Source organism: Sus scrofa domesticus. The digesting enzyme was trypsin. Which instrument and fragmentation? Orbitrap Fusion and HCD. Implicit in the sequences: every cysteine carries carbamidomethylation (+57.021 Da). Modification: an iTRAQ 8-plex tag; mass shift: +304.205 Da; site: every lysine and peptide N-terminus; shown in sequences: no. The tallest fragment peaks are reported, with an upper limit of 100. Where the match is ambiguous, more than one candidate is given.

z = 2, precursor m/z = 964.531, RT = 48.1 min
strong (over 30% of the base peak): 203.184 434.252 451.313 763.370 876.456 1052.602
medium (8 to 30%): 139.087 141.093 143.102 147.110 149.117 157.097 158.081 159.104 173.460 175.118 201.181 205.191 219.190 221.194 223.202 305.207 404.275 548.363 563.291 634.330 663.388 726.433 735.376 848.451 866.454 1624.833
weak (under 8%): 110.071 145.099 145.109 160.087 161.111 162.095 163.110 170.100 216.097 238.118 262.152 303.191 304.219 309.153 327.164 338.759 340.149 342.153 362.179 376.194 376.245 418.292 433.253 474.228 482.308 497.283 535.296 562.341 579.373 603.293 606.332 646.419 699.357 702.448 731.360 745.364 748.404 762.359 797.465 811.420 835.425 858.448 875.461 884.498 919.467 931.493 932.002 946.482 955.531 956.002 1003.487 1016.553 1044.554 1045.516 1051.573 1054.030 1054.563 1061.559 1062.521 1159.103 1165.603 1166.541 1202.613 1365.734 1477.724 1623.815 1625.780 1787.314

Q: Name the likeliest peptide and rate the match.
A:
* EEAEIPASAFQK	0.99

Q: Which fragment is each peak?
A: 327.164 is int. PASA, 434.252 is b1, 451.313 is y1, 474.228 is int. PASAF, 535.296 is a2, 562.341 is y2-NH3, 563.291 is b2, 579.373 is y2, 606.332 is a3, 634.330 is b3, 726.433 is y3, 735.376 is a4, 745.364 is b4-H2O, 763.370 is b4, 797.465 is y4, 858.448 is b5-H2O, 876.456 is b5, 884.498 is y5, 955.531 is precursor-H2O++, 956.002 is precursor-NH3++, 1016.553 is a7, 1044.554 is b7, 1052.602 is y7, 1202.613 is b9, 1365.734 is y10, 1477.724 is b11

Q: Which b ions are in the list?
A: b1, b2, b3, b4, b5, b7, b9 and b11.

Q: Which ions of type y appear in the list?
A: y1, y2, y3, y4, y5, y7 and y10.

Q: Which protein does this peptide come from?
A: Caveolae associated protein 3 (CAVIN3, A0A4X1SF55), residues 260 to 271; the same sequence is also encoded elsewhere (other genes: 3).